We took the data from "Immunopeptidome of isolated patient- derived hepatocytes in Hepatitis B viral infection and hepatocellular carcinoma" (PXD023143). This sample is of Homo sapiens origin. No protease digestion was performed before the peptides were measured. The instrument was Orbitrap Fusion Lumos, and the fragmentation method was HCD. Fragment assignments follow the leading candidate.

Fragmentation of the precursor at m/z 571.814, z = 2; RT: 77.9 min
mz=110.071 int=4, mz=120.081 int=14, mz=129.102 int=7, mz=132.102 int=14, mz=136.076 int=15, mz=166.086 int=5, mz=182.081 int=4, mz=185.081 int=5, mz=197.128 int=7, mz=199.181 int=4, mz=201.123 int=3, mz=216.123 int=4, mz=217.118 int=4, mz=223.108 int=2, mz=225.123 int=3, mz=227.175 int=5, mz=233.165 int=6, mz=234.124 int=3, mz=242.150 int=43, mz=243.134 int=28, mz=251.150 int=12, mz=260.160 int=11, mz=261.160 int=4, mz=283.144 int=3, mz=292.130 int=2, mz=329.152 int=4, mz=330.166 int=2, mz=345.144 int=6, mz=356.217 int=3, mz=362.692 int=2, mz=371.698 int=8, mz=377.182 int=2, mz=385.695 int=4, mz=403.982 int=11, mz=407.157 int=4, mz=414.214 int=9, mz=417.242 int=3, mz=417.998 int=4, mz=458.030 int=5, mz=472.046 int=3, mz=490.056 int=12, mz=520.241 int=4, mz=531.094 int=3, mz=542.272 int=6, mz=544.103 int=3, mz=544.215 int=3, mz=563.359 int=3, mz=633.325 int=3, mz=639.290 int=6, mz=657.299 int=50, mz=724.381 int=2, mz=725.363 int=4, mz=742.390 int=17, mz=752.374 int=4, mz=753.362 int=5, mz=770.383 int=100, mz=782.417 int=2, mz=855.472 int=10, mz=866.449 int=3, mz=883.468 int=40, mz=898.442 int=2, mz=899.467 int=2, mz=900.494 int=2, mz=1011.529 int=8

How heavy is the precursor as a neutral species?
First m/z − 1.00728, then × 2: 1141.613 Da.

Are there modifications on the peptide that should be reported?
No modification to report.

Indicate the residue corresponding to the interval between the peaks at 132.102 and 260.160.
That is a gap of 128.058, so it matches glutamine (Q) (residue mass 128.059).

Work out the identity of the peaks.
{"y1": 132.10, "y2": 260.16, "b2": 251.15, "b3": 414.21, "b4": 542.27, "b5": 657.30, "b5++": 329.15, "b6": 770.38, "b6++": 385.70, "b7": 883.47, "b8": 1011.53, "y2-H2O": 242.15, "y2-NH3": 243.13, "y3-NH3": 356.22, "b5-H2O": 639.29, "b6-H2O": 752.37, "b6-NH3": 753.36, "b6-NH3++": 377.18, "b7-NH3": 866.45, "a6": 742.39, "a7": 855.47, "internal LL-CO": 199.18, "internal LL": 227.18, "internal YQ": 292.13, "internal YQD": 407.16, "internal YQDL": 520.24, "internal HYQD": 544.22, "imm H": 110.07, "imm Y": 136.08}

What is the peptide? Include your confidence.
LHYQDLLQL
Conf.: 0.99
Also possible: none in contention

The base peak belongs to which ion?
For m/z 770.383, the assignment is b6: the first 6 residues (LHYQDL), charge 1+.

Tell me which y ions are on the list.
y1 and y2.

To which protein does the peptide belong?
Ras GTPase-activating-like protein IQGAP1 (IQGAP1, P46940), residues 1617 to 1625 (not unique: other genes encoding it, 1).

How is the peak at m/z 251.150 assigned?
Ion b2 is the peak at m/z 251.150: the first 2 residues (LH), charge 1+.